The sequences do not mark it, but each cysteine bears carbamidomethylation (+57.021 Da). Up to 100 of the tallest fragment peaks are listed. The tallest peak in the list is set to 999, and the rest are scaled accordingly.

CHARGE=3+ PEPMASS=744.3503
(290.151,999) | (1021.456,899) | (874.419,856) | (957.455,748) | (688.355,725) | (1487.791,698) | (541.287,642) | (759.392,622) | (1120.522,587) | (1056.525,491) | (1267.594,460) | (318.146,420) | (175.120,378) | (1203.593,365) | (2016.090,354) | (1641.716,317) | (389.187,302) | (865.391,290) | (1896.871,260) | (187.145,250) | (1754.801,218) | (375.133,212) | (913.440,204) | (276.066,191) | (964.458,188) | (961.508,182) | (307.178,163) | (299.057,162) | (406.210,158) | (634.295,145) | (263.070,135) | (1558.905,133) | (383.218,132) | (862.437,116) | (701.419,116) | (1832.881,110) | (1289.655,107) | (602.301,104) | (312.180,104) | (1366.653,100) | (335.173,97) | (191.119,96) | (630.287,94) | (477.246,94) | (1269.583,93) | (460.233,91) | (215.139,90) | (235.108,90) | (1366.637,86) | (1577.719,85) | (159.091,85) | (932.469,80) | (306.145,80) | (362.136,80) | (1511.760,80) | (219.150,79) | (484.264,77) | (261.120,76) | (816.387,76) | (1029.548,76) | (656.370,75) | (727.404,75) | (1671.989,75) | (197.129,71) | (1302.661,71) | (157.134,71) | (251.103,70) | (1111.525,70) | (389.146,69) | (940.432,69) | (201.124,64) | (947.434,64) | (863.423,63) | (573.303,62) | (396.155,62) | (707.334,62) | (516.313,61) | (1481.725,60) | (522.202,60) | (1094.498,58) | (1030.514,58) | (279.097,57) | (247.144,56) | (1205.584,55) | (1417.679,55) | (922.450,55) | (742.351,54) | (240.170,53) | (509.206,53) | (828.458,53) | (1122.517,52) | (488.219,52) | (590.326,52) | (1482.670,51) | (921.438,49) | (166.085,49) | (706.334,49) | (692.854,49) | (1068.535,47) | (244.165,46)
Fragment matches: 175.120 [y1] | 312.180 [y2] | 383.218 [y3] | 484.264 [y4] | 541.287 [y5] | 688.355 [y6] | 759.392 [y7] | 874.419 [y8] | 1021.456 [y9] | 1120.522 [y10] | 1267.594 [y11] | 634.295 [y11^2] | 1366.653 [y12] | 1641.716 [y14] | 1754.801 [y15] | 1896.871 [y17] | 335.173 [b2] | 406.210 [b3] | 477.246 [b4] | 590.326 [b5] | 865.391 [b7] | 964.458 [b8] | 1111.525 [b9] | 957.455 [y9-CH4SO] | 1056.525 [y10-CH4SO] | 1203.593 [y11-CH4SO] | 602.301 [y11-CH4SO^2] | 1302.661 [y12-CH4SO] | 1577.719 [y14-CH4SO] | 1832.881 [y17-CH4SO] | 940.432 [y17-NH3^2] | 318.146 [b2-NH3] | 389.187 [b3-NH3] | 573.303 [b5-NH3] | 947.434 [b8-NH3] | 1094.498 [b9-NH3] | 307.178 [a2] | 219.150 [internal VF-CO] | 235.108 [internal YA] | 247.144 [internal VF] | 263.070 [internal M(ox)D] | 276.066 [internal CD] | 306.145 [internal YAA] | 362.136 [internal VM(ox)D] | 375.133 [internal CDV] | 488.219 [internal LCDV] | 509.206 [internal FVM(ox)D] | 522.202 [internal CDVF]
Proposed peptide: (carb)-KYAALCDVFVM(ox)DAFGTAHR
Assignment confidence: moderate
Close rivals: K(carb)YAALCDVFVM(ox)DAFGTAHR - very weak
These differ only in where the modification sits.
Protein's organism: Enterobacter cloacae
Measured neutral mass: 2230.029 Da

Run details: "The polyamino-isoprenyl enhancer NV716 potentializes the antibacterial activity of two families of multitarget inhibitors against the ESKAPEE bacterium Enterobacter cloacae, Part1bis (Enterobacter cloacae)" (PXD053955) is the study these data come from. The sample was obtained from Enterobacter cloacae. Conditions of this sample: strain: ATCC 23355; material: cell lysate; extract: streptavidin enrichment of click-labelled proteins. Protein cleavage by trypsin. Data were collected on Q Exactive Plus. Charge deconvolution was applied to those fragments whose charge was readable.